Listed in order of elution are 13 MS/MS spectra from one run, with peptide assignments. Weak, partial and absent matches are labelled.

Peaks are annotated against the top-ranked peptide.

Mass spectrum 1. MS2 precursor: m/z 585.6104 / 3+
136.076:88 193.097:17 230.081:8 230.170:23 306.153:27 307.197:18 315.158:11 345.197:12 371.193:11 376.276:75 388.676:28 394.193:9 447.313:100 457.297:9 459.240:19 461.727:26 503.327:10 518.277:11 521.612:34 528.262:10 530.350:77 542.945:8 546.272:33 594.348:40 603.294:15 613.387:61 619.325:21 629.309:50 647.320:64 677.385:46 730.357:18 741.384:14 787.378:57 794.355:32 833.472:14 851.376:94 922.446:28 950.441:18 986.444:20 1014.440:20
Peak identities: 376.28: y1 +K(tmt) | 447.31: y2 +A | 741.38: y4 +MM(diox) | 371.19: y4++ | 345.20: b1 +(tmt)-D | 459.24: b2 +N | 546.27: b3 +S | 647.32: b4 +T | 794.36: b5 +M(ox) | 851.38: b6 +G | 1014.44: b7 +Y | 528.26: b3-H2O | 629.31: b4-H2O | 730.36: b5-CH4SO | 787.38: b6-CH4SO | 950.44: b7-CH4SO | 518.28: a3 | 619.33: a4 | 986.44: a7 | 136.08: imm Y | 230.17: cleaved tag
Assignment: (tmt)-DNSTM(ox)GYMM(diox)AK(tmt)
Certainty: 55%
Close rivals: (tmt)-DNSTM(ox)GYM(diox)MAK(tmt) [35%]
The site of the modification is ambiguous.

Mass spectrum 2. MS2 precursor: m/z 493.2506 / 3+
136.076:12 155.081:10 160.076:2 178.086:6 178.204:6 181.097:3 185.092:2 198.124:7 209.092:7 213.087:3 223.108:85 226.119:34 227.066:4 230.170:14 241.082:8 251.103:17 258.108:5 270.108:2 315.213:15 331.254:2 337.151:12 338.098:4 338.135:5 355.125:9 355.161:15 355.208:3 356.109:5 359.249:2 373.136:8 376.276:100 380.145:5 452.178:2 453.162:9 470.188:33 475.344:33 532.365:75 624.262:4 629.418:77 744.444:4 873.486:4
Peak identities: 376.28: y1 +K(tmt) | 475.34: y2 +V | 532.37: y3 +G | 629.42: y4 +P | 315.21: y4++ | 744.44: y5 +D | 873.49: y6 +E | 251.10: b2 +SY | 380.15: b3 +E | 359.25: y1-NH3 | 223.11: a2 | 155.08: int. PG | 185.09: int. DP-CO | 198.12: int. PQ-CO | 213.09: int. DP | 226.12: int. PQ | 258.11: int. QE | 270.11: int. DPG | 337.15: int. EPQ-H2O | 355.13: int. QED-H2O | 355.16: int. EPQ | 373.14: int. QED | 470.19: int. PQED | 624.26: int. PQEDPG | 136.08: imm Y | 230.17: cleaved tag
Assignment: SYEPQEDPGVK(tmt)
Certainty: 99%
Calculated mass: 1476.7299 Da
Bonds covered: 8 of 10

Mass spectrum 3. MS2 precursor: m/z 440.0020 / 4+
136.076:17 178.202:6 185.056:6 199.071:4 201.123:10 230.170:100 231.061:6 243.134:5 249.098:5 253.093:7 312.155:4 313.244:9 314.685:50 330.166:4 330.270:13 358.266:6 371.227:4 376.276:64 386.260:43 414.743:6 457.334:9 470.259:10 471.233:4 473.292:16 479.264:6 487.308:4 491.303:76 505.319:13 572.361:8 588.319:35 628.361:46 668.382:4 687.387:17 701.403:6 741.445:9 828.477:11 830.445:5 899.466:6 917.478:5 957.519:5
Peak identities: 376.28: y1 +K(tmt) | 491.30: y2 +D | 628.36: y3 +H | 314.69: y3++ | 741.45: y4 +L | 371.23: y4++ | 828.48: y5 +S | 414.74: y5++ | 957.52: y6 +E | 479.26: y6++ | 457.33: b2 +VK(tmt) | 572.36: b3 +D | 687.39: b4 +D | 358.27: y1-H2O | 473.29: y2-H2O | 470.26: y6-H2O++ | 201.12: int. SL | 231.06: int. DD | 243.13: int. IE | 253.09: int. HD | 312.16: int. IES-H2O | 330.17: int. IES | 588.32: int. K(tmt)DD | 701.40: int. K(tmt)DDI | 230.17: cleaved tag
Assignment: VK(tmt)DDIESLHDK(tmt)
Certainty: 99%
Calculated mass: 1755.9773 Da
Bonds covered: 9 of 10

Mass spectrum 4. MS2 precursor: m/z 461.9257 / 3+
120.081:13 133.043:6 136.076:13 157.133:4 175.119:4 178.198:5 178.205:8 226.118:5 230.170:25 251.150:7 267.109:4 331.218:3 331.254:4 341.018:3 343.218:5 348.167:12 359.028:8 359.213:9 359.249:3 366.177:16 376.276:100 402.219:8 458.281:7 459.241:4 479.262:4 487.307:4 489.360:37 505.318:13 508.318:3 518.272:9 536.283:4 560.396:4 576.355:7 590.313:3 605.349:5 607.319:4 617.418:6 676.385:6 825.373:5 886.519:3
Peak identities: 376.28: y1 +K(tmt) | 489.36: y2 +L | 560.40: y3 +A | 617.42: y4 +G | 366.18: b3 +EVH | 479.26: b4 +L | 536.28: b5 +G | 607.32: b6 +A | 359.25: y1-NH3 | 348.17: b3-H2O | 518.27: b5-H2O | 251.15: int. HL | 133.04: imm C(cam) | 230.17: cleaved tag
Assignment: EVHLGAC(cam)GALK(tmt)
Certainty: 99%
Calculated mass: 1382.7543 Da
Bonds covered: 8 of 10

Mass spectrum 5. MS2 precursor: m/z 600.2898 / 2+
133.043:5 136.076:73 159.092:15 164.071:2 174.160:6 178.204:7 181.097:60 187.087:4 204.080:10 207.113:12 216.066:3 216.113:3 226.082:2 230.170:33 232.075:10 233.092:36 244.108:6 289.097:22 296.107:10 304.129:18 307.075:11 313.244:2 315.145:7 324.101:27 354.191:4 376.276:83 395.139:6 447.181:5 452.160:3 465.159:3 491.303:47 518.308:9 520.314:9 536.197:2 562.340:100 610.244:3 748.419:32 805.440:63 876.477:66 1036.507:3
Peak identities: 376.28: y1 +K(tmt) | 491.30: y2 +D | 562.34: y3 +A | 748.42: y4 +W | 805.44: y5 +G | 876.48: y6 +A | 1036.51: y7 +C(cam) | 324.10: b2 +YC(cam) | 395.14: b3 +A | 452.16: b4 +G | 296.11: a2 | 204.08: int. C(cam)A-CO | 216.11: int. GW-CO | 232.08: int. C(cam)A | 244.11: int. GW | 289.10: int. C(cam)AG | 315.15: int. AGW | 133.04: imm C(cam) | 136.08: imm Y | 159.09: imm W | 230.17: cleaved tag
Assignment: YC(cam)AGWADK(tmt)
Certainty: 99%
Calculated mass: 1198.5644 Da
Bonds covered: 7 of 7

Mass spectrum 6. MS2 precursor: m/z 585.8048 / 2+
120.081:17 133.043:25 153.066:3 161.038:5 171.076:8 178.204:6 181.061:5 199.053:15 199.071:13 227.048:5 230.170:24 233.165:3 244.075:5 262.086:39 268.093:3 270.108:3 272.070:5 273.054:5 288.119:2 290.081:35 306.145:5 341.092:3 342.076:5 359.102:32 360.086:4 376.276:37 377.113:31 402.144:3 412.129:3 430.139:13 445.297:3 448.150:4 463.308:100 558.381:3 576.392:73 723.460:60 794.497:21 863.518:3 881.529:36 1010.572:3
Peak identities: 376.28: y1 +K(tmt) | 463.31: y2 +S | 576.39: y3 +L | 723.46: y4 +F | 794.50: y5 +A | 881.53: y6 +S | 1010.57: y7 +E | 290.08: b2 +C(cam)E | 377.11: b3 +S | 448.15: b4 +A | 445.30: y2-H2O | 558.38: y3-H2O | 863.52: y6-H2O | 272.07: b2-H2O | 359.10: b3-H2O | 430.14: b4-H2O | 133.04: a1 | 262.09: a2 | 270.11: int. ESA-H2O | 288.12: int. ESA | 306.15: int. SAF | 120.08: imm F | 230.17: cleaved tag
Assignment: C(cam)ESAFLSK(tmt)
Certainty: 99%
Calculated mass: 1169.5954 Da
Bonds covered: 7 of 7

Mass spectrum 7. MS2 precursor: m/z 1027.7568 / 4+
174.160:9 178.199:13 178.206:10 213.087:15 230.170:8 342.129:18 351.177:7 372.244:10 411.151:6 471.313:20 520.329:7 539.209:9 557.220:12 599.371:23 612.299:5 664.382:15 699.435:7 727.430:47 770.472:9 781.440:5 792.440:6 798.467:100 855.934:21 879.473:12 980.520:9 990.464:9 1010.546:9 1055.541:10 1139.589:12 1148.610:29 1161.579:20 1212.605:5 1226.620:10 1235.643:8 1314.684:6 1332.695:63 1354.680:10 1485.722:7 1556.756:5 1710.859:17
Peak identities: 520.33: y3 +GSK(tmt) | 664.38: y5 +GS | 792.44: y6 +Q | 879.47: y7 +S | 980.52: y8 +T | 1148.61: y10 +PA | 1235.64: y11 +S | 1332.70: y12 +P | 1710.86: y16 | 855.93: y16++ | 1055.54: y20++ | 1161.58: y22++ +PD | 372.24: b2 +(tmt)-AA | 471.31: b3 +V | 599.37: b4 +Q | 727.43: b5 +Q | 798.47: b6 +A | 1010.55: b8 +PD | 1139.59: b9 +E | 1226.62: b10 +S | 1354.68: b11 +Q | 1485.72: b12 +M | 1556.76: b13 +A | 1314.68: y12-H2O | 781.44: b6-NH3 | 699.44: a5 | 770.47: a6 | 213.09: int. PD | 342.13: int. PDE | 557.22: int. PDESQ | 612.30: int. PDGTQL | 230.17: cleaved tag
Assignment: (tmt)-AAVQQAPDESQMAQTPDGTQLPSGHPSPATSQGSGSK(tmt) selected as M+1
Certainty: 95%
Calculated mass: 4106.0017 Da
Bonds covered: 22 of 36

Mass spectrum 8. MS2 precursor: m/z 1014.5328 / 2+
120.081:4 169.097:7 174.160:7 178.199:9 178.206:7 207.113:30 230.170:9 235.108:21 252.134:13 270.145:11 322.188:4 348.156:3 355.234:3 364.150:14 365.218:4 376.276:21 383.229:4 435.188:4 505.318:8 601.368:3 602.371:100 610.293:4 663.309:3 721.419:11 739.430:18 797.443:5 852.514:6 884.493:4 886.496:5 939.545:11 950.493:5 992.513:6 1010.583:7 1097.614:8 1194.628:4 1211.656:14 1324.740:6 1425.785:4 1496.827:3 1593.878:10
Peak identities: 376.28: y1 +K(tmt) | 505.32: y2 +E | 602.37: y3 +P | 739.43: y4 +H | 852.51: y5 +L | 939.55: y6 +S | 1010.58: y7 +A | 1097.61: y8 +S | 1211.66: y9 +N | 1324.74: y10 +I | 1425.79: y11 +T | 1496.83: y12 +A | 1593.88: y13 +P | 797.44: y13++ | 235.11: b2 +SF | 364.15: b3 +E | 435.19: b4 +A | 721.42: y4-H2O | 1194.63: y9-NH3 | 207.11: a2 | 169.10: int. AP | 252.13: int. PAT-H2O | 270.15: int. PAT | 348.16: int. FEA | 383.23: int. PATI | 120.08: imm F | 230.17: cleaved tag
Assignment: SFEAPATINSASLHPEK(tmt)
Certainty: 99%
Calculated mass: 2027.0527 Da
Bonds covered: 15 of 16

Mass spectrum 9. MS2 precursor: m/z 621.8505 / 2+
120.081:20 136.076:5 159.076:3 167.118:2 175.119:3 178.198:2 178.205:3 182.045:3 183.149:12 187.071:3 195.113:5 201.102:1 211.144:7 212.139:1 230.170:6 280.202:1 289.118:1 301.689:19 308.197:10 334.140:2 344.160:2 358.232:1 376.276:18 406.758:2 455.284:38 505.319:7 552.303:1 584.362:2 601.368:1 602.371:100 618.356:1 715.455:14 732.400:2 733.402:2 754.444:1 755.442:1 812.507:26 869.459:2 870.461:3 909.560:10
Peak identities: 376.28: y1 +K(tmt) | 505.32: y2 +E | 602.37: y3 +P | 715.46: y4 +L | 358.23: y4++ | 812.51: y5 +P | 406.76: y5++ | 909.56: y6 +P | 455.28: y6++ | 187.07: b2 +DA | 334.14: b3 +F | 584.36: y3-H2O | 159.08: a2 | 167.12: int. PP-CO | 183.15: int. PL-CO | 195.11: int. PP | 211.14: int. PL | 308.20: int. PPL | 120.08: imm F | 230.17: cleaved tag
Assignment: DAFPPLPEK(tmt)
Certainty: 99%
Calculated mass: 1241.6859 Da
Bonds covered: 7 of 8

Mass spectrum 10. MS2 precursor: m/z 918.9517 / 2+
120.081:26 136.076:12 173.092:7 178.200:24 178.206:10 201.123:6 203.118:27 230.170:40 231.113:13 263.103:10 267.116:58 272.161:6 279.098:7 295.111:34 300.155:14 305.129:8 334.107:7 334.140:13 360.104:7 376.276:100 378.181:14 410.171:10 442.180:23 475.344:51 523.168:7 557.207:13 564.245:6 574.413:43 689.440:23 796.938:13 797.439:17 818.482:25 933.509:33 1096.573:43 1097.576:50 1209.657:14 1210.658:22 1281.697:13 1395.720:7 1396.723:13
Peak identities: 376.28: y1 +K(tmt) | 475.34: y2 +V | 574.41: y3 +V | 689.44: y4 +D | 818.48: y5 +E | 933.51: y6 +D | 1096.57: y7 +Y | 1209.66: y8 +L | 1395.72: y10 +DA | 295.11: b2 +M(ox)F | 442.18: b3 +F | 557.21: b4 +D | 231.11: b2-CH4SO | 378.18: b3-CH4SO | 564.25: b5-CH4SO | 267.12: a2 | 263.10: int. FD | 279.10: int. YD | 300.16: int. DAL | 334.14: int. FDA | 360.10: int. DED | 410.17: int. FFD | 523.17: int. YDED | 120.08: imm F | 136.08: imm Y | 230.17: cleaved tag | 1097.58: y7 M+1
Assignment: M(ox)FFDALYDEDVVK(tmt)
Certainty: 99%
Calculated mass: 1835.8854 Da
Bonds covered: 11 of 12

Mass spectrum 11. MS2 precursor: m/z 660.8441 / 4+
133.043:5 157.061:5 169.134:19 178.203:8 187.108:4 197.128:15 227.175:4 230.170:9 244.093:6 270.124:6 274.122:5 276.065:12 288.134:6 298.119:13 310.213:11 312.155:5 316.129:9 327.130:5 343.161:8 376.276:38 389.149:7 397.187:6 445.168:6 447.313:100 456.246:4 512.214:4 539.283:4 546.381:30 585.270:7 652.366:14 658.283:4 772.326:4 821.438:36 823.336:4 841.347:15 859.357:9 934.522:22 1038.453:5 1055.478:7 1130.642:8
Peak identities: 376.28: y1 +K(tmt) | 447.31: y2 +A | 546.38: y3 +V | 821.44: y5 +C(cam)D | 934.52: y6 +L | 1130.64: y8 +PV | 316.13: b2 +EW | 658.28: b5 +VDQ | 772.33: b6 +N | 859.36: b7 +S | 1055.48: b9 +PV | 298.12: b2-H2O | 397.19: b3-H2O | 512.21: b4-H2O | 841.35: b7-H2O | 1038.45: b9-NH3 | 288.13: a2 | 169.13: int. PV-CO | 197.13: int. PV | 227.18: int. LL | 244.09: int. DQ | 274.12: int. LC(cam) | 276.07: int. C(cam)D | 310.21: int. PVL | 312.16: int. DPV | 327.13: int. NDP | 343.16: int. VDQ | 389.15: int. LC(cam)D | 445.17: int. DQNS | 456.25: int. LLND | 585.27: int. PVLC(cam)D | 652.37: int. PVLLND | 133.04: imm C(cam) | 230.17: cleaved tag
Assignment: EWVDQNSPVLLNDPVLC(cam)DVAK(tmt)
Certainty: 99%
Calculated mass: 2639.3468 Da
Bonds covered: 11 of 20

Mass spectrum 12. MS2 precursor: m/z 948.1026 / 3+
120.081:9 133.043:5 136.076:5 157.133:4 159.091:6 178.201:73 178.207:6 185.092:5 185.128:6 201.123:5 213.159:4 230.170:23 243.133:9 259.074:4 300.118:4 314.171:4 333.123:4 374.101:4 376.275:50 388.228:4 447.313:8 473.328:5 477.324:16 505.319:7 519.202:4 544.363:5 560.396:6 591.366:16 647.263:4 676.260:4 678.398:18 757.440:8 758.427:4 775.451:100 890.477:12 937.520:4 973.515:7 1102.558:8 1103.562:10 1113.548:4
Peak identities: 376.28: y1 +K(tmt) | 477.32: y2 +T | 591.37: y3 +N | 678.40: y4 +S | 775.45: y5 +P | 388.23: y5++ | 890.48: y6 +D | 333.12: b3 +MSN | 519.20: b4 +W | 647.26: b5 +Q | 757.44: y5-H2O | 758.43: y5-NH3 | 973.52: y7-CH4SO | 1102.56: y8-CH4SO | 157.13: int. AI-CO | 185.09: int. PS | 185.13: int. AI | 243.13: int. LE | 300.12: int. DPS | 314.17: int. LEA | 133.04: imm C(cam) | 159.09: imm W | 230.17: cleaved tag | 1103.56: y8-CH4SO M+1
Assignment: MSNWQGAIDSC(cam)LEALEM(ox)DPSNTK(tmt)
Certainty: 90%
Calculated mass: 2841.2822 Da
Bonds covered: 9 of 22

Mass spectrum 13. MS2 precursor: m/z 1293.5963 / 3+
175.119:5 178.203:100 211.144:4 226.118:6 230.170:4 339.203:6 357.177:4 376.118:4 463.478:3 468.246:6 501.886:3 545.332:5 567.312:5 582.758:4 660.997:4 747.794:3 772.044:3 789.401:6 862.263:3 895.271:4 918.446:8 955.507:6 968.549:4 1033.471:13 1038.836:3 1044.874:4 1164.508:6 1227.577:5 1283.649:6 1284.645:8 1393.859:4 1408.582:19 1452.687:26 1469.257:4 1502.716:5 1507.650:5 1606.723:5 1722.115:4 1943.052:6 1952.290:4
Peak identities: 175.12: y1 +R | 1227.58: y11 | 1452.69: y13 +PQ | 545.33: b3 +(tmt)-ALM | 789.40: b5 +DE | 918.45: b6 +E | 1033.47: b7 +D | 1164.51: b8 +M | 1408.58: b10 +ED | 1507.65: b11 +V | 1606.72: b12 +V | 339.20: int. IPQ | 376.12: int. MDE | 230.17: cleaved tag
Assignment: (tmt)-ALMDEEDMEDVVDADEYLIPQQGFFNSPSTSR selected as M+1
Certainty: 90%
Calculated mass: 3876.7549 Da
Bonds covered: 11 of 31

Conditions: This one is from Mus musculus. Experimental condition: run type: fraction series; material: liver; genotype: Hlcs floxed; time: 24 h fasted; tmt mix: eGFP-injected control and iCre-injected Hlcs liver knockout; fraction: 18. Digestion protease: trypsin. Spectra were recorded on Orbitrap Fusion Lumos using HCD fragmentation.